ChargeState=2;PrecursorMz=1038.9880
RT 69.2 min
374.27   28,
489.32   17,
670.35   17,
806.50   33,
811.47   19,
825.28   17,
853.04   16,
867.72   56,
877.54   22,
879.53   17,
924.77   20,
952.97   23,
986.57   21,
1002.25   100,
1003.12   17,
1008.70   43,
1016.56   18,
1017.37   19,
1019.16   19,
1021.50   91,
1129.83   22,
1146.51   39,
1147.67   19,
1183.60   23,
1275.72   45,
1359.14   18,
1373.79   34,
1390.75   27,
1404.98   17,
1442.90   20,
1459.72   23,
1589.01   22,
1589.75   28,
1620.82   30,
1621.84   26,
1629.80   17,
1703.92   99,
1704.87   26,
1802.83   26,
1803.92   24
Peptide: [+57.0215]-NGDITEDELRASTEDVQK - probable
Modifications: carbamidomethylation on the N-terminus; Formula: C83H137N25O37; Monoisotopic mass: 2075.9607 Da; Mass error: +0.3 ppm; Backbone bonds with an ion: 11 of 17; Taxon: Bacillus subtilis; Order not fixed by the main ion series: N1-D3, T5-E6, L9-R10, S12-T13, Q17-K18
Matched peaks:
374.27 y(3)+
489.32 y(4)+
806.50 y(7)+
877.54 y(8)+
1146.51 y(10)+
1275.72 y(11)+
1390.75 y(12)+
1620.82 y(14)+
867.72 y(15)++
1459.72 b(13)+
1703.92 b(15)+
1802.83 b(16)+
670.35 b(6)-NH3+
1183.60 b(10)-NH3+
1016.56 y(9)-NH3+ or a(9)+
1147.67 y(10)+ iso1
1621.84 y(14)+ iso1
1704.87 b(15)+ iso1
1803.92 b(16)+ iso1

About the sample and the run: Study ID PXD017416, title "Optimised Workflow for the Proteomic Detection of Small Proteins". In terms of species, the sample is from Bacillus subtilis subsp. subtilis str. 168. Sample conditions: strain: 168 trp+; material: cells; extract: Lys-C digest; method: LTQ Orbitrap Elite, CID. Dissociation method: CID. The fragment scans are low resolution (about ±0.5 m/z).